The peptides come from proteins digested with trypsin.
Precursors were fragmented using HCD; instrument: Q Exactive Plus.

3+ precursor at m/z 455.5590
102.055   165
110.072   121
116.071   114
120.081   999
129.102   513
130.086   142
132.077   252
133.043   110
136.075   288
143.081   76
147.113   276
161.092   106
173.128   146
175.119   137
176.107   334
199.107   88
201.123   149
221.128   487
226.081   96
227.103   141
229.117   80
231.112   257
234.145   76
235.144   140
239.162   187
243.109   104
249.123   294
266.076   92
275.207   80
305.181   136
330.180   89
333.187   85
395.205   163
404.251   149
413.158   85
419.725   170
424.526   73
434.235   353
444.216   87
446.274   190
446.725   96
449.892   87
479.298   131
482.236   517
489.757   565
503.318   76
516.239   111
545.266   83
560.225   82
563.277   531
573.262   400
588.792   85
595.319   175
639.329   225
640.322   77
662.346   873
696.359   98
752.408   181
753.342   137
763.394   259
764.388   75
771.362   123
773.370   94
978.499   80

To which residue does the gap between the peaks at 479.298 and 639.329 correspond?
A difference of 160.031 is observed; it matches cysteine (C) with carbamidomethylation, residue mass 160.031.

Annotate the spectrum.
147.113 [y1], 275.207 [y2], 479.298 [y4], 639.329 [y5], 752.408 [y6], 978.499 [y8], 489.757 [y8++], 243.109 [b2], 129.102 [y1-H2O], 130.086 [y1-NH3], 226.081 [b2-NH3], 449.892 [parent-NH3+++], 102.055 [immonium E], 120.081 [immonium F], 133.043 [immonium C(cam)]

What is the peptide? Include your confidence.
NQGSPEIC[Carbamidomethyl]GFKK
Confidence in the match: 0.99

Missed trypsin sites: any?
1, on the C-terminal side of K11.

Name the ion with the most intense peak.
m/z 120.081 corresponds to immonium F, i.e. the immonium ion of phenylalanine.

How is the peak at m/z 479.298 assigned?
For m/z 479.298, the assignment is y4: the last 4 residues (GFKK), charge 1+.

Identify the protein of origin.
Dedicator of cytokinesis protein 8 (DOCK8, Q8NF50), residues 136 to 147.